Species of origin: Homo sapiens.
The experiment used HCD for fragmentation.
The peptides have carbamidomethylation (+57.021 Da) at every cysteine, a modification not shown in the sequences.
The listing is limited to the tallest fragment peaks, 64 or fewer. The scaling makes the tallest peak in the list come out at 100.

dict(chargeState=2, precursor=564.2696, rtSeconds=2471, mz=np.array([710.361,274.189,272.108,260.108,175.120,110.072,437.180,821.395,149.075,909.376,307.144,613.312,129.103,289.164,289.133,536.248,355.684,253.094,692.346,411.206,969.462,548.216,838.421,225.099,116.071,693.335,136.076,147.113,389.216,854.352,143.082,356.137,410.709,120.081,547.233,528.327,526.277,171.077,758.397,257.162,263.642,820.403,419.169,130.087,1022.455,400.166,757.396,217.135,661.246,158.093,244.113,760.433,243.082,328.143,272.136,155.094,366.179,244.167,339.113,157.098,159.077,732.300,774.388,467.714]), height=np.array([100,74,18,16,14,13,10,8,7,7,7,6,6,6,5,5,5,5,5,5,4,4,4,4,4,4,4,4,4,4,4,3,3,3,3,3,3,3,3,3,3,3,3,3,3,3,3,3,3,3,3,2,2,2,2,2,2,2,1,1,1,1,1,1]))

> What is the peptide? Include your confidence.
GTMQPSHDVR 0.99

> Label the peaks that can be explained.
175.12 y1; 274.19 y2; 389.22 y3; 526.28 y4; 613.31 y5; 710.36 y6; 355.68 y6^2+; 838.42 y7; 969.46 y8; 159.08 b2; 854.35 b8; 158.09 y1-NH3; 257.16 y2-NH3; 692.35 y6-H2O; 693.34 y6-NH3; 820.40 y7-H2O; 821.40 y7-NH3; 410.71 y7-H2O^2+; 411.21 y7-NH3^2+; 272.11 b3-H2O; 400.17 b4-H2O; 419.17 b8-NH3^2+; 225.10 int(SH); 253.09 int(HD); 260.11 int(MQ); 437.18 int(PSHD); 536.25 int(PSHDV); 110.07 imm. H

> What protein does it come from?
7-alpha-hydroxycholest-4-en-3-one 12-alpha-hydroxylase (CYP8B1, Q9UNU6), residues 483 to 492.

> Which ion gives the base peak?
That's y6 at m/z 710.361, in other words the last 6 residues (PSHDVR), charge 1+.